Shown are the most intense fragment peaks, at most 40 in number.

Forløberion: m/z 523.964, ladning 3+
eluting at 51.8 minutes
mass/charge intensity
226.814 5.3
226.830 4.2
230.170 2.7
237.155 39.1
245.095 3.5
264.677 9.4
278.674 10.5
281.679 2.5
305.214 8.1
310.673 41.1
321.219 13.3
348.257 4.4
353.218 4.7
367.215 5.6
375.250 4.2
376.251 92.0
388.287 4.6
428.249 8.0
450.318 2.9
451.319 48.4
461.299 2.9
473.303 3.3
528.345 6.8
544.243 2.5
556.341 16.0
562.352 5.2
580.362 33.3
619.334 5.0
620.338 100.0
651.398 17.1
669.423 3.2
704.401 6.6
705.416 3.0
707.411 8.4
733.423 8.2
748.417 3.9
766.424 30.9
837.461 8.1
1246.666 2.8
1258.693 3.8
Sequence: [TMTpro]-APM[Oxidation]IADAEK[TMTpro]
Match confidence: 0.99
Alternative assignments: n/a
PTMs: a TMTpro tag on the N-terminus, oxidation on M3 and a TMTpro tag on K9 | Formula: C56[13C]14H118N12[15N]4O21S | Cleavages seen: 8 of 8 | Observed mass: 1568.870 Da | Residues the ladder does not order: none
Fragment ions:
ion	m/z
y1	451.319
y2	580.362
y3	651.398
y4	766.424
y5	837.461
b1	376.251
b2	473.303
b3	620.338
b4	733.423
y2-18	562.352
y2-18^2	281.679
y4-18	748.417
b3-64	556.341
b4-64	669.423
a1	348.257
internal PM[Oxidation]	245.095
internal PM[Oxidation]IAD	544.243
tag ion	305.214

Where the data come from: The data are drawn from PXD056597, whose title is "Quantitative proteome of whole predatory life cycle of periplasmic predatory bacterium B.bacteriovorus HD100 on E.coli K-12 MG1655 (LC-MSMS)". This one is from Bdellovibrio bacteriovorus HD100. enzyme=trypsin. Tandem mass spectra were obtained on Orbitrap Fusion Lumos.